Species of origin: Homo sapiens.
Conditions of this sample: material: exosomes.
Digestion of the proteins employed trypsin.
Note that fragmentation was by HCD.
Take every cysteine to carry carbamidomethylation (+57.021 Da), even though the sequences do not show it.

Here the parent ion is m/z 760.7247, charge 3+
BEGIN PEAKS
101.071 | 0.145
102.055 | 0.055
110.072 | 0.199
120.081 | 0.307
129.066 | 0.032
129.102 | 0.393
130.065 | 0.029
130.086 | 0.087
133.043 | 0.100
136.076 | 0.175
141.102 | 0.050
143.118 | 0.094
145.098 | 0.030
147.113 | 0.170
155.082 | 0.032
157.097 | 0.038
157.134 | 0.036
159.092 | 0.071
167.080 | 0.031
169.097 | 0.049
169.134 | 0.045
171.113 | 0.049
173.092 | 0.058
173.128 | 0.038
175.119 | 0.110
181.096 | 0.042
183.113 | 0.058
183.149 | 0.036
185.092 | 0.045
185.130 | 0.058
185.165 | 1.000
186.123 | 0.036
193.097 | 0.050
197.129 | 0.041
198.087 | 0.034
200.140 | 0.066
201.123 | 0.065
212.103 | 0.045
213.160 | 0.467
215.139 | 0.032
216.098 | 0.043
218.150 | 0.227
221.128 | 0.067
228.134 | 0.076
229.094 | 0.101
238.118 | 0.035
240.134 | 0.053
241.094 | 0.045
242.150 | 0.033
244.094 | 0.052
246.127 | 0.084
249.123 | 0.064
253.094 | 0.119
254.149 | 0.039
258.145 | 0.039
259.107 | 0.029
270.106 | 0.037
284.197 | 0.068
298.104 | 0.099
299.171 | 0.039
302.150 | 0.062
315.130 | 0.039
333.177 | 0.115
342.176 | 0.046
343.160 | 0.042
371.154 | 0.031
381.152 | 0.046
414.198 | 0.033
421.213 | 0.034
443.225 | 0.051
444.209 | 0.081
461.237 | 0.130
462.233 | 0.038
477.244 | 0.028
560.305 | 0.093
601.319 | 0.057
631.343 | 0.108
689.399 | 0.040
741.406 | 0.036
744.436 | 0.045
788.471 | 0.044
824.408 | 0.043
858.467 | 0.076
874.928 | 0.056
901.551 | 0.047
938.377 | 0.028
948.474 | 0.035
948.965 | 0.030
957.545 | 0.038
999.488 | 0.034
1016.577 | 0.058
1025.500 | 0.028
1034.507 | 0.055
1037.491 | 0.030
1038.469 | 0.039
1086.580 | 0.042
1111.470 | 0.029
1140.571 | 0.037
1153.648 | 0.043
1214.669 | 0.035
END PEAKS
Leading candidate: VIATFTCSGEKEVNLAVQN(+0.98)AK
Confidence: very strong, 99%
Mods: deamidation on N19; Elemental formula: C98H162N26O34S; Calculated mass: 2279.1467 Da; Precursor mass error: +2.4 ppm; Share of listed intensity explained: 64%; Cleavages seen: 14 of 20; Protein match: 4-trimethylaminobutyraldehyde dehydrogenase (ALDH9A1, P49189); Residues: 39-59; Organism: Homo sapiens
Peak identities:
| m/z | ion |
|---|---|
| 147.113 | y1 |
| 218.150 | y2 |
| 333.177 | y3 |
| 461.237 | y4 |
| 560.305 | y5 |
| 631.343 | y6 |
| 858.467 | y8 |
| 957.545 | y9 |
| 1086.580 | y10 |
| 1214.669 | y11 |
| 824.408 | y15^2 |
| 874.928 | y16^2 |
| 1034.507 | y19^2 |
| 213.160 | b2 |
| 284.197 | b3 |
| 129.102 | y1-18 |
| 130.086 | y1-17 |
| 200.140 | y2-18 |
| 201.123 | y2-17 |
| 443.225 | y4-18 |
| 444.209 | y4-17 |
| 1025.500 | y19-18^2 |
| 185.165 | a2 |
| 143.118 | internal-AV-28 |
| 145.098 | internal-AT-28 |
| 155.082 | internal-AT-18 |
| 157.134 | internal-IA-28 |
| 171.113 | internal-AV |
| 173.092 | internal-AT |
| 185.130 | internal-IA |
| 216.098 | internal-QN(+0.98)-28 |
| 221.128 | internal-TF-28 |
| 228.134 | internal-NL |
| 240.134 | internal-EK-18 |
| 244.094 | internal-QN(+0.98) |
| 249.123 | internal-TF |
| 258.145 | internal-EK |
| 299.171 | internal-NLA |
| 315.130 | internal-QN(+0.98)A |
| 343.160 | internal-EVN |
| 414.198 | internal-AVQN(+0.98) |
| 101.071 | imm Q |
| 102.055 | imm E |
| 120.081 | imm F |
| 133.043 | imm C(cam) |